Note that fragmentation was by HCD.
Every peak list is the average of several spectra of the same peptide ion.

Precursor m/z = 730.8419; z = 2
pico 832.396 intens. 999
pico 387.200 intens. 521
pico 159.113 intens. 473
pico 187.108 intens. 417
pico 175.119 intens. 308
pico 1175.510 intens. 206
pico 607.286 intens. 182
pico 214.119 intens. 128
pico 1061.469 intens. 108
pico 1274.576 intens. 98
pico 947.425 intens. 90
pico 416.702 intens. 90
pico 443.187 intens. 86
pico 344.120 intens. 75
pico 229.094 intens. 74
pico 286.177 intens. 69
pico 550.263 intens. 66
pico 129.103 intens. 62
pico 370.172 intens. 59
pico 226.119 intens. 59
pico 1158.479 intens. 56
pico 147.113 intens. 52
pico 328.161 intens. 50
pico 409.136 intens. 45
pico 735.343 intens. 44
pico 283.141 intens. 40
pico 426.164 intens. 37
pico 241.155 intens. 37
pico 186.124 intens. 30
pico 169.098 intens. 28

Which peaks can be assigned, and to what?
832.396: y7, 387.200: y3, 159.113: a2, 187.108: b2, 175.119: y1, 1175.510: y10, 607.286: y5, 214.119: VN internal, 1061.469: y9, 1274.576: y11, 947.425: y8, 416.702: y7²⁺, 443.187: VNND internal, 344.120: NND internal, 229.094: NN internal, 286.177: b3, 550.263: y4, 370.172: y3-NH3, 226.119: PQ internal, 1158.479: y10-NH3, 328.161: VNN internal, 735.343: y6, 283.141: PQG internal, 186.124: VN-CO internal, 169.098: b2-H2O

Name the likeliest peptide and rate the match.
SVVNNDPQGYPDR (prob. 99%)

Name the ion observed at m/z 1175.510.
The peak at m/z 1175.510 is the ion y10, which here means the last 10 residues (NNDPQGYPDR), charge 1+.

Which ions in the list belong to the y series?
y1, y3, y4, y5, y6, y7, y8, y9, y10 and y11.